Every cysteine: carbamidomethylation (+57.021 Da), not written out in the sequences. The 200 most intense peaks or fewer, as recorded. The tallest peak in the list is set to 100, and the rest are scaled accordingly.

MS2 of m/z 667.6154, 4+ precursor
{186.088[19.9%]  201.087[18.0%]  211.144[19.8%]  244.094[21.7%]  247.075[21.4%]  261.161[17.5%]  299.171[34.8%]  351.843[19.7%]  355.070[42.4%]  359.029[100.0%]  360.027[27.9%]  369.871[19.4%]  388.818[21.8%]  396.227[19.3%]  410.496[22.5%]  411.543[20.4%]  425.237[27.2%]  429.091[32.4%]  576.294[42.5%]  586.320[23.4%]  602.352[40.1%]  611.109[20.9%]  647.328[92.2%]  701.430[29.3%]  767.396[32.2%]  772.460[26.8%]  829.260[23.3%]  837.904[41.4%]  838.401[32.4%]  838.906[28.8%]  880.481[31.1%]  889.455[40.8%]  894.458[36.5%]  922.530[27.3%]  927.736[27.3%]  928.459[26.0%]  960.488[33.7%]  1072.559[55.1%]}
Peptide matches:
- VNEPDLVLFVGEALVGNEAVDQLVK | 90%
Modified residues: none | Elemental formula: C120H195N29O39 | Theoretical neutral mass: 2666.4167 Da | Bonds covered: 6 of 24 | Observed mass: 2666.432 Da
Marked peaks:
y5: 602.352
y7: 772.460
y10: 1072.559
y11²⁺: 586.320
b7: 767.396
b8: 880.481

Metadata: The sample was digested using trypsin. Tandem mass spectra were obtained by HCD.